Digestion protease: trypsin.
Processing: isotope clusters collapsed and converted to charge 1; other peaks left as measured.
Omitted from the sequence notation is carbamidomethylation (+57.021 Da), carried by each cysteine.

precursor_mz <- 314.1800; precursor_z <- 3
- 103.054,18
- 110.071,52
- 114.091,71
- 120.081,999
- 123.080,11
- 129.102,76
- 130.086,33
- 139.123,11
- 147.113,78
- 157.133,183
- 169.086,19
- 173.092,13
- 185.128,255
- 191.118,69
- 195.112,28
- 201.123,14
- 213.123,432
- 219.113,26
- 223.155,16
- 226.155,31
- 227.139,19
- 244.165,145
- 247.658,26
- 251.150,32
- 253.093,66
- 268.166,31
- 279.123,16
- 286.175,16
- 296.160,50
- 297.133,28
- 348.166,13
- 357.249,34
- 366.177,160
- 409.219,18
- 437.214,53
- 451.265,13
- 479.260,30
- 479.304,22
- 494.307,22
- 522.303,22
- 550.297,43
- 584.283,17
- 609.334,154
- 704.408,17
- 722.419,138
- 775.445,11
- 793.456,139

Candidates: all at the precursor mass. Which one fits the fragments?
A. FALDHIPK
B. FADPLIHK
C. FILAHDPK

A: FALDHIPK. Ion types: b and y; matched: 10 for A, 4 for B and 3 for C.

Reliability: confident
Fragment ions:
y_1	147.11
y_2	244.17
y_3	357.25
y_4	494.31
y_4^2+	247.66
y_5	609.33
y_6	722.42
y_7	793.46
b_2	219.11
b_5	584.28
y_1-H2O	129.10
y_1-NH3	130.09
y_2-H2O	226.16
y_2-NH3	227.14
y_6-H2O	704.41
y_7-H2O	775.45
a_2	191.12
int AL-CO	157.13
int AL	185.13
int HI-CO	223.16
int HI	251.15
int DH	253.09
int LDH	366.18
int ALDH	437.21
int LDHI	479.26
H immonium	110.07
F immonium	120.08